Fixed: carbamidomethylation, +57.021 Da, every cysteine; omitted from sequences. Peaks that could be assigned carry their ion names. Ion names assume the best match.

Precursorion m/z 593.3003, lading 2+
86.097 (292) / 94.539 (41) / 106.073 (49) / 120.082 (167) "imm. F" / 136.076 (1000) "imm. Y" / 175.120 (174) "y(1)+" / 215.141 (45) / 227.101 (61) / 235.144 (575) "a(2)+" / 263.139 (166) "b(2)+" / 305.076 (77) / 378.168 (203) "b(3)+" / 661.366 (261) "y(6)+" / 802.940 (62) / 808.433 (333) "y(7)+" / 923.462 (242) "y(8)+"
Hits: {"VYDFGEAKTR": "good, 90%"}
Chemical formula: C53H80N14O17; Calculated monoisotopic mass: 1184.5826 Da; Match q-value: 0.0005

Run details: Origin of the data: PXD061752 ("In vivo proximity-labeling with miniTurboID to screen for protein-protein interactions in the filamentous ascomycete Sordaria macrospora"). Sampled organism(s): Sordaria macrospora. The digest was prepared with trypsin. Instrument of acquisition: Q Exactive HF. Fragments with a clear isotope pattern were recalculated as singly charged ions.